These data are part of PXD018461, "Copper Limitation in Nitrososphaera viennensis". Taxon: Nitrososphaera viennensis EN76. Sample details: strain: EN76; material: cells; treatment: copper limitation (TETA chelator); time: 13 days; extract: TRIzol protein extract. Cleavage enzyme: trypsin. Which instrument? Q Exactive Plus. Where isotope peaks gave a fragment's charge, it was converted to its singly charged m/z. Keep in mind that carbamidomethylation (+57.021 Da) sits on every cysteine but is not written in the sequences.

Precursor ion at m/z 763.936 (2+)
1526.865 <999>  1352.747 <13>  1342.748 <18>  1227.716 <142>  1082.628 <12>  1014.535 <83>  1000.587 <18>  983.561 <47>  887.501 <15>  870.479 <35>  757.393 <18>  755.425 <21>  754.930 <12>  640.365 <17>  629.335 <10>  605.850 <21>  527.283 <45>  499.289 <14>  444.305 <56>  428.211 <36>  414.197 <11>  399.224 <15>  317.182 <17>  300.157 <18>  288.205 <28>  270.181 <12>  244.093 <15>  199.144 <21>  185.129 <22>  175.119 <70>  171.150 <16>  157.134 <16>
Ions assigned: 157.13 a(2)+, 175.12 y(1)+, 185.13 b(2)+, 300.16 b(3)+, 414.20 int ADQV, 428.21 b(4)+, 444.31 y(3)+, 499.29 a(5)+, 527.28 b(5)+, 605.85 y(10)-NH3++, 629.34 y(5)-NH3+, 640.37 b(6)+, 754.93 prec-H2O++, 755.43 prec-NH3++, 757.39 y(6)-NH3+, 870.48 y(7)-NH3+, 887.50 y(7)+, 983.56 y(8)-NH3+, 1000.59 y(8)+, 1082.63 y(9)-NH3+, 1227.72 y(10)+, 1342.75 y(11)+, 1352.75 b(12)+, 1526.87 prec+
Possible peptides:
- LADQVILQSDLRR [very strong]
Elemental formula: C65H115N21O21; Monoisotopic mass: 1525.8576 Da; Share of listed intensity explained: 89%; Bond coverage: 7 of 12; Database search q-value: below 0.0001; From protein: Putative pre-mRNA processing ribonucleoprotein, snoRNA-binding domain (NVIE_017460, A0A060HHE1); Protein positions: 237-249; Observed mass: 1525.857 Da